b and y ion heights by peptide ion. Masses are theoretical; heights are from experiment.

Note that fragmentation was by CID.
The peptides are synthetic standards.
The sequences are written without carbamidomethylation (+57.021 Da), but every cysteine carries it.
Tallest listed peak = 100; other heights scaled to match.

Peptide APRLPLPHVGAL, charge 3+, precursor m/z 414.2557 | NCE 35
132.102	3	y1
163.103	1	b3^2
169.097	1	b2
203.139	1	y2
219.645	1	b4^2
248.648	1	y5^2
260.160	1	y3
268.171	23	b5^2
297.174	7	y6^2
324.713	44	b6^2
325.198	13	b3
353.716	1	y7^2
359.229	1	y4
373.240	1	b7^2
402.242	2	y8^2
438.282	3	b4
441.769	2	b8^2
491.303	1	b9^2
496.288	1	y5
519.814	5	b10^2
535.335	1	b5
536.835	1	y10^2
555.333	100	b11^2
585.361	3	y11^2
593.341	56	y6
648.419	4	b6
706.425	1	y7
745.472	1	b7
803.477	1	y8
882.531	1	b8
916.561	1	y9
981.599	1	b9

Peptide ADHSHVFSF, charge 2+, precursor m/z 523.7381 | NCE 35
166.086	15	y1
187.071	1	b2
206.085	1	b4^2
253.118	50	y2
274.614	1	b5^2
318.661	1	y5^2
324.130	12	b3
324.148	12	b6^2
362.177	3	y6^2
397.683	40	b7^2
400.187	20	y3
411.162	7	b4
430.706	29	y7^2
441.199	100	b8^2
488.220	31	y8^2
499.255	4	y4
548.221	13	b5
636.314	2	y5
647.290	58	b6
723.346	6	y6
794.358	66	b7
860.405	2	y7
881.390	10	b8
975.432	1	y8

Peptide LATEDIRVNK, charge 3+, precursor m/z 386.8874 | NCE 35
131.081	1	y2^2
147.113	2	y1
180.616	1	y3^2
185.128	66	b2
258.666	1	y4^2
261.156	1	y2
286.176	4	b3
315.208	14	y5^2
360.224	1	y3
372.722	9	y6^2
400.219	1	b7^2
415.219	2	b4
437.243	19	y7^2
506.775	5	b9^2
516.325	5	y4
523.285	100	y9^2
530.246	70	b5
629.409	2	y5
643.330	1	b6
744.436	2	y6
799.431	1	b7
873.479	1	y7
898.499	1	b8

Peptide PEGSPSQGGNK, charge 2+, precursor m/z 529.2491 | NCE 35
227.103	21	b2
284.124	2	b3
344.175	11	y7^2
371.156	19	b4
375.199	13	y4
480.723	10	y10^2
503.257	11	y5
555.241	12	b6
683.299	8	b7
687.342	56	y7
774.374	2	y8
797.342	4	b9
831.396	100	y9
960.438	23	y10

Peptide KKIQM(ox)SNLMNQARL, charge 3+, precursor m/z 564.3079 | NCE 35
180.124	1	y3^2
244.153	2	y4^2
257.197	2	b2
288.203	6	y2
301.174	4	y5^2
323.191	1	b5^2
359.240	25	y3
366.695	7	y6^2
366.707	7	b6^2
370.281	6	b3
423.729	11	b7^2
480.258	20	y8^2
480.271	20	b8^2
487.299	30	y4
498.340	58	b4
523.774	9	y9^2
545.791	49	b9^2
597.292	6	y10^2
601.342	100	y5
645.375	4	b5
661.321	6	y11^2
666.842	12	b11^2
702.360	7	b12^2
732.382	56	y6
732.407	56	b6
780.411	31	b13^2
781.911	33	y13^2
845.466	13	y7
846.450	10	b7
959.509	6	y8
959.534	6	b8
1046.541	1	y9
1090.575	2	b9
1193.577	1	y10

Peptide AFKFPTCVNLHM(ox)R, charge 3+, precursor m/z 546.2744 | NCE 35
175.119	1	y1
219.113	3	b2
230.110	1	y3^2
286.652	2	y4^2
296.168	1	b5^2
322.154	5	y2
343.674	2	y5^2
347.208	9	b3
393.208	3	y6^2
426.707	1	b7^2
459.213	14	y3
476.241	11	b8^2
494.276	28	b4
523.747	5	y8^2
533.263	4	b9^2
572.273	100	y9^2
572.297	100	y4
589.805	4	b10^2
591.329	1	b5
645.808	75	y10^2
658.334	4	b11^2
686.340	15	y5
692.377	1	b6
709.855	51	y11^2
731.852	3	b12^2
783.389	4	y12^2
785.409	4	y6
852.407	3	b7
945.439	2	y7
951.476	1	b8
1046.487	1	y8
1065.519	2	b9
1143.540	1	y9
1178.603	1	b10

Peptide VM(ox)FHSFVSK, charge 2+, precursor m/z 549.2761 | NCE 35
234.145	14	y2
247.111	15	b2
266.123	1	b4^2
284.160	1	y5^2
333.213	5	y3
352.690	3	y6^2
383.173	1	b6^2
394.180	6	b3
426.224	13	y7^2
476.223	1	b8^2
480.282	7	y4
499.742	48	y8^2
531.238	25	b4
567.314	26	y5
618.270	8	b5
704.373	31	y6
765.339	7	b6
851.441	100	y7
864.407	29	b7
951.439	11	b8
998.476	2	y8

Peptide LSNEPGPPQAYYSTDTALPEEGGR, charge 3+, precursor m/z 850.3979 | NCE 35
289.162	1	y3
315.166	3	b3
322.654	8	y6^2
414.714	2	y8^2
418.204	5	y4
444.209	51	b4
522.751	2	y10^2
541.262	5	b5
547.247	4	y5
573.275	5	y11^2
598.283	39	b6
644.300	100	y6
695.336	8	b7
698.323	4	y13^2
757.384	18	y7
779.855	24	y14^2
792.389	30	b8
815.373	9	y15^2
828.421	26	y8
920.447	12	b9
927.929	5	y17^2
929.469	7	y9
976.455	6	y18^2
991.484	8	b10
1145.543	5	y11
1154.548	13	b11
1218.551	2	y23^2
1232.575	5	y12
1317.611	17	b12
1395.639	1	y13
1620.718	1	b15

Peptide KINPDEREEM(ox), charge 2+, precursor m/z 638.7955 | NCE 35
242.186	10	b2
284.658	4	b5^2
295.096	24	y2
349.179	4	b6^2
355.145	7	y5^2
356.229	15	b3
424.138	10	y3
427.230	13	b7^2
453.282	4	b4
461.185	16	y7^2
491.751	47	b8^2
518.206	18	y8^2
556.273	69	b9^2
568.309	74	b5
580.240	45	y4
697.352	15	b6
709.282	66	y5
824.309	8	y6
853.453	15	b7
921.362	100	y7
982.495	34	b8
1035.405	91	y8
1111.538	12	b9
1148.489	50	y9

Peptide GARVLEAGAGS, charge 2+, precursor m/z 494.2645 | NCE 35
163.071	7	y2
234.108	1	y3
249.163	1	b5^2
285.167	5	b3
291.130	6	y4
349.203	1	b7^2
362.167	14	y5
377.714	4	b8^2
384.235	5	b4
413.233	37	b9^2
430.235	1	y9^2
441.743	100	b10^2
465.754	10	y10^2
491.210	1	y6
497.319	1	b5
604.294	2	y7
626.362	24	b6
697.399	20	b7
703.362	3	y8
754.421	12	b8
825.458	40	b9
859.463	1	y9
882.479	6	b10

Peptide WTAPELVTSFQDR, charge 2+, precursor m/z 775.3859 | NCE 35
288.134	4	b2
290.146	2	y2
359.171	3	b3
377.180	1	y6^2
418.204	4	y3
456.224	1	b4
483.256	1	y8^2
547.777	1	y9^2
565.273	12	y4
585.267	2	b5
596.304	49	y10^2
631.822	65	y11^2
652.305	22	y5
682.346	2	y12^2
698.351	8	b6
753.353	68	y6
797.419	10	b7
852.421	31	y7
898.467	4	b8
965.505	11	y8
985.499	2	b9
1094.548	4	y9
1132.567	2	b10
1191.600	100	y10
1260.626	1	b11
1262.638	32	y11
1363.685	3	y12
1375.653	3	b12